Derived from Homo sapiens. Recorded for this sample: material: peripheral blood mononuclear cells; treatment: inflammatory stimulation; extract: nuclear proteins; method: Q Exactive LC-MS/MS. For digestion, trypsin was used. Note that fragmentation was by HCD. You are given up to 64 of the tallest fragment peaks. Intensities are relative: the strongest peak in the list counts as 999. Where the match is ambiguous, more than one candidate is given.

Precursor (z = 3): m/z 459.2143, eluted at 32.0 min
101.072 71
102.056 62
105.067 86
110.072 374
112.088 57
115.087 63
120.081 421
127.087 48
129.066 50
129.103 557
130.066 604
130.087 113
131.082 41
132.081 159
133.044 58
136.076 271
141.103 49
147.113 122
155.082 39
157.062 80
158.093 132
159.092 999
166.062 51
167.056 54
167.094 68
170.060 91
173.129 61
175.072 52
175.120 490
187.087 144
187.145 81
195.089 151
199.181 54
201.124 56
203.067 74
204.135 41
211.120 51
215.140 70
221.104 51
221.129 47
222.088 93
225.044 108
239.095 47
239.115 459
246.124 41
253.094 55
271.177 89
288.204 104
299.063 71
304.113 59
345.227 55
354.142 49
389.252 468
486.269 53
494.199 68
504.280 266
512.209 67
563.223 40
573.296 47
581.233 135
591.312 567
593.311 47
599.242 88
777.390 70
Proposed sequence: THN(deam)SASWSDTLR (very strong, 99%)
Precursor error: +3.4 ppm; Share of listed intensity explained: 55%; Protein: Granzyme A (GZMA, P12544); Species: Homo sapiens; Measured neutral mass: 1374.621 Da; Stretches of unproven order: T1-H2, S4-A5
Assignments: H immonium = 110.072 | R-NH3 immonium = 112.088 | y1-NH3+ = 158.093 | W immonium = 159.092 | internal N(deam)S-CO = 175.072 | y1+ = 175.120 | internal TL-CO = 187.145 | internal N(deam)S = 203.067 | a2+ = 211.120 | internal TL = 215.140 | b2-H2O+ = 221.104 | b2+ = 239.115 | internal HN(deam) = 253.094 | y2-NH3+ = 271.177 | y2+ = 288.204 | internal SDT = 304.113 | b3+ = 354.142 | y3+ = 389.252 | y4-H2O+ = 486.269 | b9++ = 494.199 | y4+ = 504.280 | b5+ = 512.209 | y5-H2O+ = 573.296 | b6-H2O+ = 581.233 | y5+ = 591.312 | b6+ = 599.242 | y6+ = 777.390